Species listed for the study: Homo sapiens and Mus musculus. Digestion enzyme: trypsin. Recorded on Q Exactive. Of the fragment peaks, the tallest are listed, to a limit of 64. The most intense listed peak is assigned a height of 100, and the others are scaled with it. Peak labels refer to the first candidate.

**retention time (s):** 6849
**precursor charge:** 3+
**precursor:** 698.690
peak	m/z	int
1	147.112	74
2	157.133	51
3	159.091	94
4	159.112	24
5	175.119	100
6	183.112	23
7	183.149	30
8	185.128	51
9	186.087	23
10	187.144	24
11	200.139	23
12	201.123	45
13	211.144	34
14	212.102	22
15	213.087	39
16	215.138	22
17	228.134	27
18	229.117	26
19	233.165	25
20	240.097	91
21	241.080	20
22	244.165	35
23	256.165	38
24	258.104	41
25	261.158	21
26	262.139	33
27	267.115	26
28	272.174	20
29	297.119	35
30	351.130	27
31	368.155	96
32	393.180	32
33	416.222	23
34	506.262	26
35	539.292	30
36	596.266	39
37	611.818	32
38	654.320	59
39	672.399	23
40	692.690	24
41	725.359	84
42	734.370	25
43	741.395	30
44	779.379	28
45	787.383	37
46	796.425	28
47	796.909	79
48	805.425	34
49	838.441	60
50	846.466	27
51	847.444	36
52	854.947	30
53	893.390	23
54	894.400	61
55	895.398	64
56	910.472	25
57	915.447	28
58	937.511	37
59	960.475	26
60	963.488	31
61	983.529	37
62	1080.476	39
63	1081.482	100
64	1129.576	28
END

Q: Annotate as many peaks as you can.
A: {"y(1)": 147.112, "y(2)": 262.139, "y(3)": 393.180, "y(4)": 506.262, "y(7)": 846.466, "y(8)": 983.529, "y(12)²⁺": 741.395, "y(13)²⁺": 805.425, "y(14)²⁺": 854.947, "b(2)": 258.104, "y(10)-NH3²⁺": 611.818, "y(13)-H2O²⁺": 796.425, "y(13)-NH3²⁺": 796.909, "y(15)-NH3²⁺": 910.472, "b(2)-H2O": 240.097, "b(2)-NH3": 241.080, "b(3)-H2O": 368.155, "b(5)-NH3": 596.266, "prec-H2O³⁺": 692.690}

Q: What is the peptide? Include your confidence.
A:
- EQQVQELQQHVQLLMDK 90%

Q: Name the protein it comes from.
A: TBC1 domain family member 2A (TBC1D2, Q9BYX2, Homo sapiens), residues 394 to 410.